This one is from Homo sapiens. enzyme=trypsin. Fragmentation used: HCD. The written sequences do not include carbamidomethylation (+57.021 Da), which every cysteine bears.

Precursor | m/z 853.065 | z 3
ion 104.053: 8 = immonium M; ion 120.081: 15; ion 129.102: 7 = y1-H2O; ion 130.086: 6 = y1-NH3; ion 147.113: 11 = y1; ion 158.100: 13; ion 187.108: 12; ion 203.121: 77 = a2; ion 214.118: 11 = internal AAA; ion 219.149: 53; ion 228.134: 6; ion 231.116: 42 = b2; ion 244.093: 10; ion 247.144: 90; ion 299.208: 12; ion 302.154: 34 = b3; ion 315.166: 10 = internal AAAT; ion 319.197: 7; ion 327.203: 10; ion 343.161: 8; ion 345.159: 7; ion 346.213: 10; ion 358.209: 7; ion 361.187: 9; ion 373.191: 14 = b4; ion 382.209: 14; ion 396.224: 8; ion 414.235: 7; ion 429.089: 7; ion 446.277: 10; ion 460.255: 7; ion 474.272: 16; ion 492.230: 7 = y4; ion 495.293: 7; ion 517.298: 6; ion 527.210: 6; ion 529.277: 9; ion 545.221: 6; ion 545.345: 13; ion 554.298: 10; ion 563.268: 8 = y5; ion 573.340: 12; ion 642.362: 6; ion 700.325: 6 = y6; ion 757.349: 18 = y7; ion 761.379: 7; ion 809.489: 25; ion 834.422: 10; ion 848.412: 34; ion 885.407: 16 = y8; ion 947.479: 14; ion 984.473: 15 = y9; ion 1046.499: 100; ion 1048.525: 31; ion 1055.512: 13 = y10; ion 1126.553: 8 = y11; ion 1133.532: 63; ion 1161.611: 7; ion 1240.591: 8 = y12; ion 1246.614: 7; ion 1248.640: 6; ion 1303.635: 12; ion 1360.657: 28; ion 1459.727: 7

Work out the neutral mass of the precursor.
By the relation M = (m/z − 1.00728) × 3, M is 2556.173 Da.

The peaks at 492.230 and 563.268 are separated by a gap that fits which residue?
Measured gap 71.038 versus residue mass 71.037: a match to alanine (A).

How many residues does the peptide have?
Its length is 25 residues.

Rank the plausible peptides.
1) MVAAATNNLCEAANAAVQGHASQ[+0.9840]EK (0.99)

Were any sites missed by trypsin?
Count: 0.